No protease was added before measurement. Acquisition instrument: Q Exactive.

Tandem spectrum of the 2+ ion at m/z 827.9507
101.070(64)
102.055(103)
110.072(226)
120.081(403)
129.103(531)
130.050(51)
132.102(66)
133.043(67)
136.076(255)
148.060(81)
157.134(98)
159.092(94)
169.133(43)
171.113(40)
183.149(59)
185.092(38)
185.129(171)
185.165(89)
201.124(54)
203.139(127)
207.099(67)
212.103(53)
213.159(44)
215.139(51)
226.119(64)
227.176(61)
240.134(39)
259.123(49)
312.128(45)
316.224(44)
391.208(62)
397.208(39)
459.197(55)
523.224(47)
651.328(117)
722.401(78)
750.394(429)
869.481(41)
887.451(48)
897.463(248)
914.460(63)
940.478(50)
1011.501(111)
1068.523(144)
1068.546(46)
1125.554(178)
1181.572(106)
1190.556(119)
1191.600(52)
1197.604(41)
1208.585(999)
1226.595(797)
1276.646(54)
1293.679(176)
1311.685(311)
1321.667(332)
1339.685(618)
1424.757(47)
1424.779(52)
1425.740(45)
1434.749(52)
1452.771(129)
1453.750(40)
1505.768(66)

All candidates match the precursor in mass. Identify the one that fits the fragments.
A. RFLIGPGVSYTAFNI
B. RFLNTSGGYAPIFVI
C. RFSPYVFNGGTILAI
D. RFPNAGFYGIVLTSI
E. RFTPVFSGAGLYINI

Chosen: C (RFSPYVFNGGTILAI).

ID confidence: 0.99
Fragment annotation:
120.081 → imm F
132.102 → y1+
136.076 → imm Y
185.092 → int. SP
185.129 → y2-H2O+
203.139 → y2+
215.139 → int. TI
227.176 → int. IL
316.224 → y3+
391.208 → b3+
651.328 → b5+
722.401 → a6+
750.394 → b6+
897.463 → b7+
1011.501 → b8+
1068.523 → b9+
1125.554 → b10+
1208.585 → b11-H2O+
1226.595 → b11+
1311.685 → a12+
1321.667 → b12-H2O+
1339.685 → b12+
1424.779 → a13+
1434.749 → b13-H2O+
1452.771 → b13+
1505.768 → b14-H2O+